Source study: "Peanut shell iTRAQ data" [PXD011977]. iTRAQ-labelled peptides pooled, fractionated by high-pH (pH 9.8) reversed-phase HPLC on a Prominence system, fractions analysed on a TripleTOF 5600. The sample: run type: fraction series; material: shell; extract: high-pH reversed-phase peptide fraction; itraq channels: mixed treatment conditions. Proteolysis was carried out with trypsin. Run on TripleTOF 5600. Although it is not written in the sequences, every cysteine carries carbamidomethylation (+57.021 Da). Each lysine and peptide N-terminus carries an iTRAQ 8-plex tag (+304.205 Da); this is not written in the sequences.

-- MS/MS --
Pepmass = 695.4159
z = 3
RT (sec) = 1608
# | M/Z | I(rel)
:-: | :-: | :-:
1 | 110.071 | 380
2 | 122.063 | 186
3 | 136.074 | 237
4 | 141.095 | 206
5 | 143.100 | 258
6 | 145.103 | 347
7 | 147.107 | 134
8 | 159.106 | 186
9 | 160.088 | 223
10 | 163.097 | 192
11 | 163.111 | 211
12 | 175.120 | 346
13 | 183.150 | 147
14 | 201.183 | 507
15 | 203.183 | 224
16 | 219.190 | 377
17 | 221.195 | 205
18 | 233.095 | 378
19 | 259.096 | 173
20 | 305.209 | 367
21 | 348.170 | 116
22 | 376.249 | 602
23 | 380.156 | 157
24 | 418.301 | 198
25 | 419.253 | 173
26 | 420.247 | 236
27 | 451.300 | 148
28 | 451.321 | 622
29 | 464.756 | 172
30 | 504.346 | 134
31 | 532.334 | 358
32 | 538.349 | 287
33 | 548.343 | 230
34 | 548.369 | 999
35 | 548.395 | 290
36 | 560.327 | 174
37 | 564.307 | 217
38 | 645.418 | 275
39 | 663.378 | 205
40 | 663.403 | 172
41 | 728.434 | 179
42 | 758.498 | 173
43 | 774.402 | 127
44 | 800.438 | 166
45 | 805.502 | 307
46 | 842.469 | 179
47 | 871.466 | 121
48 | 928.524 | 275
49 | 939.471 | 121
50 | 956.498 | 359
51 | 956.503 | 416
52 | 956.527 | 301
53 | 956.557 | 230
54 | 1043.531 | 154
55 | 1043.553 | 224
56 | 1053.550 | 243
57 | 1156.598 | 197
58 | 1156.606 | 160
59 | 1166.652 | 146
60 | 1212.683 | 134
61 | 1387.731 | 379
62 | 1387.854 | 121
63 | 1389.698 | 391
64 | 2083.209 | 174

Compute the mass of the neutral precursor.
It comes to 2083.226 Da, via (m/z − 1.00728) × 3.

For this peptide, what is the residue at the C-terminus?
Lysine (K)

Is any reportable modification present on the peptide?
None to report.

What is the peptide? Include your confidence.
APSPANNPLLGSLPK (prob. 0.99)

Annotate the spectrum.
548.37 = y_2 | 451.32 = y_1 | 376.25 = b_1 | 956.50 = b_7 | 532.33 = a_3 | 805.50 = y_5 | 1053.55 = b_8 | 842.47 = b_6 | 728.43 = b_5 | 560.33 = b_3 | 1166.65 = b_9 | 939.47 = b_7-NH3

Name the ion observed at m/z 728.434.
m/z 728.434 is b_5: the first 5 residues (APSPA), charge 1+.

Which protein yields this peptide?
CTLH domain-containing protein (Ahy_A02g006296, A0A445E9T9), residues 326 to 340 (shared; other genes: 3).